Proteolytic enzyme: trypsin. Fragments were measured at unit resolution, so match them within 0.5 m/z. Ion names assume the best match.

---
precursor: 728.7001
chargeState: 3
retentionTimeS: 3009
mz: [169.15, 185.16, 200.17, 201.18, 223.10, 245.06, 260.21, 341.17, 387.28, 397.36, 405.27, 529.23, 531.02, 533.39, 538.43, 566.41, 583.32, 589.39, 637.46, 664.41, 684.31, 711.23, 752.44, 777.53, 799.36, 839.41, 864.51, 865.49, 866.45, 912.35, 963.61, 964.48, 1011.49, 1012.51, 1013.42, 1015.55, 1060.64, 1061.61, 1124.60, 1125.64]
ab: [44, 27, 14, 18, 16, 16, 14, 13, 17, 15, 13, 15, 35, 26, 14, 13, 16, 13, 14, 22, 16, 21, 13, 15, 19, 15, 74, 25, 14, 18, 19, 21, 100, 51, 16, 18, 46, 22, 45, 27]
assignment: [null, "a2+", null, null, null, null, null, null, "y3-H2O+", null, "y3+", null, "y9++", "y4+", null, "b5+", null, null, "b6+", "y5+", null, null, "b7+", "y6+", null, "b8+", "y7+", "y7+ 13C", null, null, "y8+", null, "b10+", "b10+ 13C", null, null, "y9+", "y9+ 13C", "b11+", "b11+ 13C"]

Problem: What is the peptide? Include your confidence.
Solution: VLDTHADSGDLPVSLMKEEK - 99%

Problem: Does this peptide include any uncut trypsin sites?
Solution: 1 skipped, after K17.

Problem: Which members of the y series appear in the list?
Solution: y3, y4, y5, y6, y7, y8 and y9.